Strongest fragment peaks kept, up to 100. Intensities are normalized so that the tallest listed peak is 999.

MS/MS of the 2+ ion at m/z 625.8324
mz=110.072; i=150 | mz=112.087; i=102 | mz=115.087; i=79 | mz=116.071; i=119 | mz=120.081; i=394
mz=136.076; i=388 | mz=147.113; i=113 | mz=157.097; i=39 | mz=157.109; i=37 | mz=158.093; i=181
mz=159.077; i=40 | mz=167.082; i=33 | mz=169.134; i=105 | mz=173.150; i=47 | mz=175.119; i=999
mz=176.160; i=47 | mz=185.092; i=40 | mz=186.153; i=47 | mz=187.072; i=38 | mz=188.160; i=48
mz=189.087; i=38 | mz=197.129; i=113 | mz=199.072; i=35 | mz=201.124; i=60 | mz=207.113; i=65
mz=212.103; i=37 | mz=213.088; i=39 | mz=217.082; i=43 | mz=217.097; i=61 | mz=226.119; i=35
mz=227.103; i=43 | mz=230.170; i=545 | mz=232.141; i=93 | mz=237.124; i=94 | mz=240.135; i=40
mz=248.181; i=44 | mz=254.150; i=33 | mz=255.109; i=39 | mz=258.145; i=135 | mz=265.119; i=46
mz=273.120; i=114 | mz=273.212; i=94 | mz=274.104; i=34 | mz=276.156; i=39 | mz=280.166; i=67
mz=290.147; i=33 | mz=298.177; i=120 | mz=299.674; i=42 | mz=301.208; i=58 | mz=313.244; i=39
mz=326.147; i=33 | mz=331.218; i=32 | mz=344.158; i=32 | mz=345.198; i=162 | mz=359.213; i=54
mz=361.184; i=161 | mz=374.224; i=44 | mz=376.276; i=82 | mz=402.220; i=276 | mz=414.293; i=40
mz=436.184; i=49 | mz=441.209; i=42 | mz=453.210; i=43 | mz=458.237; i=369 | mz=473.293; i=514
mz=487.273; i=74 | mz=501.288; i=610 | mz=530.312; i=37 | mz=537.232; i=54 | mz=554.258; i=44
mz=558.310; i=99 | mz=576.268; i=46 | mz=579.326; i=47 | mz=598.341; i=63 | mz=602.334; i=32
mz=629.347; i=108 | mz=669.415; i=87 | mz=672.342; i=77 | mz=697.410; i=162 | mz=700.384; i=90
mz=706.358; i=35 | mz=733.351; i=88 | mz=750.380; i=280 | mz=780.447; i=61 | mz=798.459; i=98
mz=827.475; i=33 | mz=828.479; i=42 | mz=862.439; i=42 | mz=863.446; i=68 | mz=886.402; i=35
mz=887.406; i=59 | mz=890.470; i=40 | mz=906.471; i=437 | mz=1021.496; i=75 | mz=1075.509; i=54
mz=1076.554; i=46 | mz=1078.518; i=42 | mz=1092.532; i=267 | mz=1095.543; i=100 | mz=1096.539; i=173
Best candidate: (tmt)-DGVPVTYDR
Reliability: confident
Close rivals: -
Formula: C52[13C]4H88N13[15N]O18
Precursor mass error: -0.2 ppm
Share of listed intensity explained: 57%
Bonds covered: 8 of 8
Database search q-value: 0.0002
Protein: EG:100G10.7 protein (Spg7, O76867)
Protein positions: 273-281
Observed mass: 1249.650 Da
Interpreted peaks:
y1: 175.119
y2: 290.147
y3: 453.210
y4: 554.258
y6: 750.380
y8: 906.471
b1: 345.198
b2: 402.220
b3: 501.288
b4: 598.341
b5: 697.410
b6: 798.459
b8: 1076.554
y1-H2O: 157.109
y1-NH3: 158.093
y2-NH3: 273.120
y3-NH3: 436.184
y4-NH3: 537.232
y6-NH3: 733.351
b6-H2O: 780.447
a2: 374.224
a3: 473.293
a5: 669.415
int GV: 157.097
int VP-CO: 169.134
int VP: 197.129
int VT: 201.124
int TY-CO: 237.124
int GVP: 254.150
int TY: 265.119
int PVT-H2O: 280.166
int PVT: 298.177
int PVTYD: 576.268
imm(R-NH3): 112.087
imm(Y): 136.076
cleaved tag: 230.170

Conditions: The analysed material came from Drosophila melanogaster. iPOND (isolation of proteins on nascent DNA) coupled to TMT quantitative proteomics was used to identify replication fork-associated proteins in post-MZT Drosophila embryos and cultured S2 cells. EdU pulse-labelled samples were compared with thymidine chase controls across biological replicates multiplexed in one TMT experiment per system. Experimental condition: extract: iPOND streptavidin pull-down of EdU-labelled nascent chromatin; multiplexed conditions: EdU pulse and thymidine chase replicates. The proteins had been digested by trypsin. Spectra were acquired by HCD fragmentation.